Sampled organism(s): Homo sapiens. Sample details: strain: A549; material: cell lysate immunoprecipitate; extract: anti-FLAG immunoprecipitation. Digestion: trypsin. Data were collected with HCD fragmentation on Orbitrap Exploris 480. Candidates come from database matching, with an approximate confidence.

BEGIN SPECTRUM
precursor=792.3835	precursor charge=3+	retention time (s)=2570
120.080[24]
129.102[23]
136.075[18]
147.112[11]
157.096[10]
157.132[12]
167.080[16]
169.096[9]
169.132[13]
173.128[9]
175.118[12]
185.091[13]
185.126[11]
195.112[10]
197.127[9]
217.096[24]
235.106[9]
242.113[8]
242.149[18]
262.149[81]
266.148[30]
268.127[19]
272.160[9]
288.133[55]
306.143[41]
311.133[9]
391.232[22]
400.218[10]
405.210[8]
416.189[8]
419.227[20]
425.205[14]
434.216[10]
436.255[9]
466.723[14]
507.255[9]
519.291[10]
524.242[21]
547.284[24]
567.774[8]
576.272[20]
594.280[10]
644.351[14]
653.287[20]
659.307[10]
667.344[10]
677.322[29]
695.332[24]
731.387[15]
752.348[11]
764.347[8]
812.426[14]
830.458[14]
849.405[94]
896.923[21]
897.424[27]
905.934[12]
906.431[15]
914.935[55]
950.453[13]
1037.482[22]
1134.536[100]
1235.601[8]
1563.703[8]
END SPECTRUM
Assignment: FSALQPPAPSGSTPSTPVEFDSR
Reliability: 99%
Formula: C105H159N27O36; Calculated mass: 2374.1441 Da; Bonds covered: 14 of 22; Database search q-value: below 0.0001; Organism: Homo sapiens; Neutral mass: 2374.129 Da; Order taken from the database: F1-S2, P6-A8, P9-T13, F20-D21
Peak labels: 175.118 y1, 262.149 y2, 524.242 y4, 653.287 y5, 752.348 y6, 849.405 y7, 425.205 y7++, 950.453 y8, 1037.482 y9, 1134.536 y10, 567.774 y10++, 1563.703 y15, 914.935 y18++, 235.106 b2, 306.143 b3, 419.227 b4, 547.284 b5, 812.426 b8, 466.723 y8-H2O++, 905.934 y18-H2O++, 906.431 y18-NH3++, 217.096 b2-H2O, 288.133 b3-H2O, 391.232 a4, 519.291 a5, 157.096 int(PS-CO), 157.132 int(AL-CO), 167.080 int(PS-H2O), 169.096 int(PA), 169.132 int(PV-CO), 185.091 int(PS), 185.126 int(AL), 195.112 int(PP), 197.127 int(PV), 242.113 int(PSG), 242.149 int(LQ), 266.148 int(PPA), 272.160 int(SAL), 400.218 int(SALQ), 436.255 int(LQPP), 507.255 int(PPAPSG), 120.080 Imm-F